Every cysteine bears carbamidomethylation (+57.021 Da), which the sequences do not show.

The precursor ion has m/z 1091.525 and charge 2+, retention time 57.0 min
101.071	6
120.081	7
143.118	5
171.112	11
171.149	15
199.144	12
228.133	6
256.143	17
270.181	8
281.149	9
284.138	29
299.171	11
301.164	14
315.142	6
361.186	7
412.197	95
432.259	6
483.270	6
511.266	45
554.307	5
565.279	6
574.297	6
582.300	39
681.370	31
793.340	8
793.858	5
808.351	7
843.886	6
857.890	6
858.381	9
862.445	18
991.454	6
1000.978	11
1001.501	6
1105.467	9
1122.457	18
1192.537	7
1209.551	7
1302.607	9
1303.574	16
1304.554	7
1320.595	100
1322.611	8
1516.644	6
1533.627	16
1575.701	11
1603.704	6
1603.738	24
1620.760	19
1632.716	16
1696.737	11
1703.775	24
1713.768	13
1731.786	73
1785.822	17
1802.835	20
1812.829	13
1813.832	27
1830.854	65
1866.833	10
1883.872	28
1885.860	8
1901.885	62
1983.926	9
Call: VVGGFNCEKNSQPWQVAVY (99%)
Modified residues: only the fixed ones; Elemental formula: C98H144N26O29S; Monoisotopic mass: 2181.0313 Da; Matched intensity: 73%; Cleavages seen: 9 of 18; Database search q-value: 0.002; Residues whose order the peaks leave open: G3-N6, C7-S11, P13-W14
What each peak is: 101.071 -> imm. Q; 120.081 -> imm. F; 143.118 -> internal VA-CO; 171.112 -> internal VA; 171.149 -> a2; 199.144 -> b2; 228.133 -> internal QV; 256.143 -> internal PW-CO; 270.181 -> internal VAV; 281.149 -> y2; 284.138 -> internal PW; 299.171 -> internal QVA; 315.142 -> internal WQ; 361.186 -> internal VGGF; 412.197 -> internal QPW; 511.266 -> internal PWQV; 574.297 -> b6; 582.300 -> internal PWQVA; 681.370 -> internal PWQVAV; 793.858 -> b14-NH3(2+); 857.890 -> b15-NH3(2+); 862.445 -> y7; 1000.978 -> b18(2+); 1192.537 -> b11; 1303.574 -> b12-NH3; 1320.595 -> b12; 1603.738 -> b14; 1713.768 -> b15-H2O; 1731.786 -> b15; 1812.829 -> b16-H2O; 1813.832 -> b16-NH3; 1830.854 -> b16; 1883.872 -> b17-H2O; 1901.885 -> b17

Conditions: Source organism: Mus musculus. Enzyme field: none; sample not digested. Mass spectrometer: Q Exactive.